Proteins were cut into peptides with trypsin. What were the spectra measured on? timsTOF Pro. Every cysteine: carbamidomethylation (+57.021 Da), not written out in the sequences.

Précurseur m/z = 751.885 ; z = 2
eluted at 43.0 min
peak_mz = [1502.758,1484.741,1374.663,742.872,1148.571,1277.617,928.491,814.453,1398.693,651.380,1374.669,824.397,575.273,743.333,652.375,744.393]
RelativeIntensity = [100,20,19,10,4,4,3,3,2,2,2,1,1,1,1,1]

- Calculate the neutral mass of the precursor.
  The expression (m/z − 1.00728) × 2 evaluates to 1501.755 Da.

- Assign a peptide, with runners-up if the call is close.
  1. KPEGYNYYLLSR	secure

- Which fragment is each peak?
  575.273 [b5], 651.380 [y5], 742.872 [prec-H2O^2], 814.453 [y6], 928.491 [y7], 1148.571 [y9], 1277.617 [y10], 1374.669 [y11], 1502.758 [prec]

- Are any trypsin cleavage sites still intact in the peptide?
  There are none.

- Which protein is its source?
  SMB domain-containing protein (A0A8C7PMM4, Oncorhynchus mykiss), residues 773 to 784 (shared; other genes: 6).

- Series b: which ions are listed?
  b5.

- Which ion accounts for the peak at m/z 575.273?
  The peak at m/z 575.273 is assigned to b5, which represents the first 5 residues (KPEGY), charge 1+.